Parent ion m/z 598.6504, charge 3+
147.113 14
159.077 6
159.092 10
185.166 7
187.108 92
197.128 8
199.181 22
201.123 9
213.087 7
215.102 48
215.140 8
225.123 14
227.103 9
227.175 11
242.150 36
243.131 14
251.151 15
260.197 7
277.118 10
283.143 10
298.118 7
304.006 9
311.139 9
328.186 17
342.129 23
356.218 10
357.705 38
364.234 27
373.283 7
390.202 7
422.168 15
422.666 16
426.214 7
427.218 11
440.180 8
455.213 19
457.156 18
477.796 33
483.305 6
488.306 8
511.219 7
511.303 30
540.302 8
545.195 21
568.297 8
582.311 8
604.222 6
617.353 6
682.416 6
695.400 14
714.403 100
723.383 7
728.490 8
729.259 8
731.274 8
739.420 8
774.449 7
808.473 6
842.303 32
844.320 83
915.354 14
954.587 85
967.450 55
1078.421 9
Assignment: LHLFPDEDIPEDILK, 99%
Molecular formula: C83H128N18O26; Mass error: +2.6 ppm; Intensity explained: 33%; Cleavages seen: 11 of 14; Protein match: Large ribosomal subunit protein uL13m (MRPL13, Q3SYS1); Residues: 125-139; Species: Bos taurus
Labelled peaks: y1 at 147.113; b2 at 251.151; y2 at 260.197; PDE internal at 342.129; y6++ at 357.705; b3 at 364.234; y3 at 373.283; EDIP internal at 455.213; PDED internal at 457.156; a4 at 483.305; y4 at 488.306; b4 at 511.303; PEDIL internal at 568.297; y5 at 617.353; y6 at 714.403; b6 at 723.383; b8 at 967.450

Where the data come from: Material from Bos taurus was analysed. Conditions of this sample: material: testes parenchyma. Proteins were cut into peptides with trypsin. Acquisition details: instrument Q Exactive, fragmentation HCD.